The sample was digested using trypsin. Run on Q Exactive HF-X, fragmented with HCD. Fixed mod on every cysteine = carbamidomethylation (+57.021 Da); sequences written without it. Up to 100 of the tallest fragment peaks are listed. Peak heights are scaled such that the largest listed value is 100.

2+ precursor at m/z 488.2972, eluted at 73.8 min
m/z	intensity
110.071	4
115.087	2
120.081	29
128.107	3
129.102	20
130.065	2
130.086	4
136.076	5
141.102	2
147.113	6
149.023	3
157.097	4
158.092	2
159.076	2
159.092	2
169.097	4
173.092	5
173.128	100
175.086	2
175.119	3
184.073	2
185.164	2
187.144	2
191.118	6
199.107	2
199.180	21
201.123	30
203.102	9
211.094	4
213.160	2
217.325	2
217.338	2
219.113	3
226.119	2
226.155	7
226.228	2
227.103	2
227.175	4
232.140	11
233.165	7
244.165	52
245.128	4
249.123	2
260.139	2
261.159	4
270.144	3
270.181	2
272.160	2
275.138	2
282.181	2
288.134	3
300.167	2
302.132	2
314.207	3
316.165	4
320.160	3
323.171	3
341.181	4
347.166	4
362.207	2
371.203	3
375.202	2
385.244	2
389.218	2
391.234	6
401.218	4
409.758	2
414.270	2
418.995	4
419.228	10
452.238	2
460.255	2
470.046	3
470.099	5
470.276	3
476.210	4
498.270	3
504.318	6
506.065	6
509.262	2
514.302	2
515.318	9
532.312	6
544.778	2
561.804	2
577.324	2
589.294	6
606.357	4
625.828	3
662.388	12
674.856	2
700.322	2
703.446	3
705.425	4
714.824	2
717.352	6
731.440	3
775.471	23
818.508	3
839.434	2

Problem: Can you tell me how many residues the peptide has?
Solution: The peptide is 9 residues long.

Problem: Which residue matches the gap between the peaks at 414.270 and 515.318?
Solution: Observed 101.048, residue mass 101.048, matched to threonine (T).

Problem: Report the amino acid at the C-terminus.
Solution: The residue is lysine (K).

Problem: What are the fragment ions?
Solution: imm(F) = 120.081 | y1-H2O = 129.102 | y1-NH3 = 130.086 | y1 = 147.113 | int. TG = 159.076 | a2 = 173.128 | int. VL-CO = 185.164 | b2 = 201.123 | int. VL = 213.160 | y2-H2O = 226.155 | int. LF-CO = 233.165 | y2 = 244.165 | int. FT = 249.123 | int. LF = 261.159 | int. TGI = 272.160 | b3 = 314.207 | int. LFT = 362.207 | y4 = 414.270 | int. LFTG = 419.228 | y5 = 515.318 | y6 = 662.388 | y7 = 775.471

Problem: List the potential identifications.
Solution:
1. TVLFTGIPK (0.99)

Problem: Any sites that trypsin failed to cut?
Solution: It has none.